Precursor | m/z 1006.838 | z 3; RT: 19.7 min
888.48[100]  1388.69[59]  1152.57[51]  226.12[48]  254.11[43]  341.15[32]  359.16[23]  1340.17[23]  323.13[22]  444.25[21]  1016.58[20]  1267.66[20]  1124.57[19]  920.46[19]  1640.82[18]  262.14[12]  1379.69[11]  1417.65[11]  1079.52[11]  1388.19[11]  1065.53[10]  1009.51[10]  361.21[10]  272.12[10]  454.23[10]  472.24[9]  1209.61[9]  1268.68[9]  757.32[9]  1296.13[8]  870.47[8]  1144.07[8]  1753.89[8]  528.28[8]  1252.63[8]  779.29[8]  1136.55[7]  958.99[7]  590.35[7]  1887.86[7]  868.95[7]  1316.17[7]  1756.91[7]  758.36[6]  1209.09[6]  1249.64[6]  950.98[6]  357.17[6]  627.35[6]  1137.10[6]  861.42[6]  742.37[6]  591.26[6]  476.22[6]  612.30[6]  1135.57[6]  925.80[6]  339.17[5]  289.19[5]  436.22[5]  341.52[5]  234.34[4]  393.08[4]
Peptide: [Carbamyl]-TVPSSSLGTQTYIC[Carbamidomethyl]NVNHKPSNTKVDK (prob. 99%)
Modified residues: carbamylation on the N-terminus and carbamidomethylation on C14 | Intensity explained: 57% | Cleavages seen: 15 of 26
Peaks accounted for:
226.12 → b2-H2O
254.11 → internal-PSS-H2O
262.14 → y2
272.12 → internal-PSS
359.16 → internal-PSSS
361.21 → y3
436.22 → y8-NH3 2+
444.25 → internal-TKVD
528.28 → internal-PSNTK
590.35 → y5
868.95 → y15-NH3 2+
870.47 → y8-H2O
888.48 → y8
925.80 → y25 3+
958.99 → y16 2+
1009.51 → y17 2+
1016.58 → y9
1144.07 → y20-NH3 2+
1152.57 → y20 2+
1209.09 → y21 2+
1252.63 → y22 2+
1267.66 → y11
1296.13 → y23 2+
1379.69 → y25-NH3 2+
1388.19 → y25 2+
1640.82 → y14
1753.89 → y15

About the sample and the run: The sample comes from Homo sapiens. Sample conditions: material: lung tissue; clinical group: lung squamous cell carcinoma tumor; method: label-free LC-MS/MS, Q Exactive, basic reversed-phase fractionation; fraction: bRPLC fraction 08. Note that fragmentation was by HCD.